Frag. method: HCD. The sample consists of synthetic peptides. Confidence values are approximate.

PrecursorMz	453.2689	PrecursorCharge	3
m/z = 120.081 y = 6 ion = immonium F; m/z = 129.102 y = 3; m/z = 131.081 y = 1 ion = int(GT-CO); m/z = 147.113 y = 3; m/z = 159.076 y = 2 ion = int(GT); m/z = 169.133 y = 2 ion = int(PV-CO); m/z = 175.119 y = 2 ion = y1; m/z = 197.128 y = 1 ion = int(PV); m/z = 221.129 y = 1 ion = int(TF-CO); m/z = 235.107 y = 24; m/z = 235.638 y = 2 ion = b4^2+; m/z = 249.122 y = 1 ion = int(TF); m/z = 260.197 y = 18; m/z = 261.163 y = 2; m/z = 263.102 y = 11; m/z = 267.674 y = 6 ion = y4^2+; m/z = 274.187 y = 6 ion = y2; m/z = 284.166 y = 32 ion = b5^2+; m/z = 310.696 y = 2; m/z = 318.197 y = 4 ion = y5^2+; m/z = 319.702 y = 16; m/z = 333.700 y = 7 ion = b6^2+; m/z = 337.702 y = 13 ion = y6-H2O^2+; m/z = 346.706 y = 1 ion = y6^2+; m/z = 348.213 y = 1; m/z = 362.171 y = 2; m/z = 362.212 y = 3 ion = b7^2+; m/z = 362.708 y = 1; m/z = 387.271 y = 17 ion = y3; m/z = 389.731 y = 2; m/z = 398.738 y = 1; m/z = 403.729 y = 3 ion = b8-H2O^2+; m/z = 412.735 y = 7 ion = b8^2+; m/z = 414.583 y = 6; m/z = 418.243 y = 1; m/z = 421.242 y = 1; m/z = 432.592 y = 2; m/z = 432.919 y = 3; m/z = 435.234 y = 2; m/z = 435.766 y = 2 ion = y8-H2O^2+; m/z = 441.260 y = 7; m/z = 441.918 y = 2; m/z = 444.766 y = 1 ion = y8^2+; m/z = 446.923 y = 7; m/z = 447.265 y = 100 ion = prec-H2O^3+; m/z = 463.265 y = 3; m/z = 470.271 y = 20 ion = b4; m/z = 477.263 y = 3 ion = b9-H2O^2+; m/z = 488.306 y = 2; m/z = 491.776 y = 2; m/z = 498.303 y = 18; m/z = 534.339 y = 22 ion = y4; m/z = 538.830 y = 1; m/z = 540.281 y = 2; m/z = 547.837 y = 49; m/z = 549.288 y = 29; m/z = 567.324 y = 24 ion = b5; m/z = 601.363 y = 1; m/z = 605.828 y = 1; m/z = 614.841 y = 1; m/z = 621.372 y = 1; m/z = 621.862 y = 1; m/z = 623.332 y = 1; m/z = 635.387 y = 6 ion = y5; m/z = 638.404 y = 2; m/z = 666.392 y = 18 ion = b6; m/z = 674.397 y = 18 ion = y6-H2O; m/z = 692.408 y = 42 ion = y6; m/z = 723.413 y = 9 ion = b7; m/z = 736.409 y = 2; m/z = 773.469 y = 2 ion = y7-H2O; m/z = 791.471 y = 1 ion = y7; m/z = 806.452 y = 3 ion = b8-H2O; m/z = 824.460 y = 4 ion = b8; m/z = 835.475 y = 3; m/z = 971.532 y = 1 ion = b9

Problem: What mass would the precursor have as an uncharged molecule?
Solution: From (m/z − 1.00728) × 3 we get 1356.785 Da.

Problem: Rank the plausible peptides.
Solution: LRAEPVGTFLVR (almost certain)